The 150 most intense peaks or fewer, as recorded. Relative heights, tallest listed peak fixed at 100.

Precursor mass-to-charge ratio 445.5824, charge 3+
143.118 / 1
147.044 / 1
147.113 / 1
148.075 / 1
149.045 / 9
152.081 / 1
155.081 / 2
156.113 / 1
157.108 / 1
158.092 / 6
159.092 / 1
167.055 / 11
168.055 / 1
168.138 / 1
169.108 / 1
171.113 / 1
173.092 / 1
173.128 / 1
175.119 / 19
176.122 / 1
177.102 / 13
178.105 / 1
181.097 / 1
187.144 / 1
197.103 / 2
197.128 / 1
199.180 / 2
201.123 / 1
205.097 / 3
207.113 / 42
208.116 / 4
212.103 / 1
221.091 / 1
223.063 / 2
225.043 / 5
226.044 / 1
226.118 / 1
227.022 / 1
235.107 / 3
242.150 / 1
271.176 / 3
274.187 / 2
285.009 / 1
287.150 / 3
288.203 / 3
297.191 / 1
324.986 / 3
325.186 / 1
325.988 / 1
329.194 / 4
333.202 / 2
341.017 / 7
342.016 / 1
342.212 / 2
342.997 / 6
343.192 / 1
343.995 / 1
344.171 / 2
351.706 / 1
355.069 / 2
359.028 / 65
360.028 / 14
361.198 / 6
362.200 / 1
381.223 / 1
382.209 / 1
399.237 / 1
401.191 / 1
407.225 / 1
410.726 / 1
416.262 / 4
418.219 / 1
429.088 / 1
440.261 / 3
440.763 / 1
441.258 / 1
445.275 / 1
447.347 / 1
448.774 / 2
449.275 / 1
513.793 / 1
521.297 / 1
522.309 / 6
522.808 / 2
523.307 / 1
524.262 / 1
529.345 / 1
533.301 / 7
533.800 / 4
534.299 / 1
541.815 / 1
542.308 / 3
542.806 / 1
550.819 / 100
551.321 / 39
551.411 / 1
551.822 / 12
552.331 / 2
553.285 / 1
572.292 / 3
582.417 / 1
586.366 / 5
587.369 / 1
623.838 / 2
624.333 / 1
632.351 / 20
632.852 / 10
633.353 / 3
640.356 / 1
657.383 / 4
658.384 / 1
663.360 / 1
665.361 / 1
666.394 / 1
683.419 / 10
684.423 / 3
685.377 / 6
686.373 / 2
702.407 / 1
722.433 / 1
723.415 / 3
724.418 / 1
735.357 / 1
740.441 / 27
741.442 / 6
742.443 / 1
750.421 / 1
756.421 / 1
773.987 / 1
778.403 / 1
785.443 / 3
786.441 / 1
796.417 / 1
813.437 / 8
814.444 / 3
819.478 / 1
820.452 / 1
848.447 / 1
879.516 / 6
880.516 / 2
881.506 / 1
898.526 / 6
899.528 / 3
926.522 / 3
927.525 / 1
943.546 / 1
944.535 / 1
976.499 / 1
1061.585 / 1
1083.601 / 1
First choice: AYGFRGPGLQLR
P(correct): 0.99
Modifications: none
Elemental formula: C61H95N19O15
Precursor error: -0.1 ppm
Share of listed intensity explained: 61%
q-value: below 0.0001
Source protein: Chromogranin-A (CHGA, Q9XS63)
Observed mass: 1333.725 Da
Fragment matches: 143.118 is GL-CO internal, 155.081 is GP internal, 157.108 is y1-H2O, 158.092 is y1-NH3, 171.113 is GL internal, 175.119 is y1, 176.122 is y1 M+1, 177.102 is GF-CO internal, 178.105 is GF-CO internal M+1, 205.097 is GF internal, 207.113 is a2, 208.116 is a2 M+1, 212.103 is GPG internal, 221.091 is YG internal, 235.107 is b2, 242.150 is LQ internal, 271.176 is y2-NH3, 288.203 is y2, 325.186 is GPGL internal, 342.212 is y6++, 361.198 is GFR internal, 362.200 is GFR internal M+1, 399.237 is y3-NH3, 416.262 is y3, 418.219 is GFRG internal, 440.261 is y8-NH3++, 440.763 is y8-NH3++ M+1, 448.774 is y8++, 449.275 is y8++ M+1, 513.793 is y9-NH3++, 522.309 is y9++, 522.808 is y9++ M+1, 523.307 is y9++ M+2, 524.262 is YGFR internal, 529.345 is y4, 542.308 is y10-NH3++, 542.806 is y10-NH3++ M+1, 550.819 is y10++, 551.321 is y10++ M+1, 551.822 is y10++ M+2, 586.366 is y5, 587.369 is y5 M+1, 623.838 is y11-NH3++, 632.351 is y11++, 632.852 is y11++ M+1, 633.353 is y11++ M+2, 666.394 is y6-NH3, 683.419 is y6, 684.423 is y6 M+1, 723.415 is y7-NH3, 724.418 is y7-NH3 M+1, 740.441 is y7, 741.442 is y7 M+1, 742.443 is y7 M+2, 879.516 is y8-NH3, 880.516 is y8-NH3 M+1, 1083.601 is y10-NH3

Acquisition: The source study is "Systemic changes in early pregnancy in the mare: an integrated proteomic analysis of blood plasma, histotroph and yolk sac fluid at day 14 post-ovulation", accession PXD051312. Sample from Equus caballus. Peptides were generated by digestion with trypsin. Method used for fragmentation: HCD.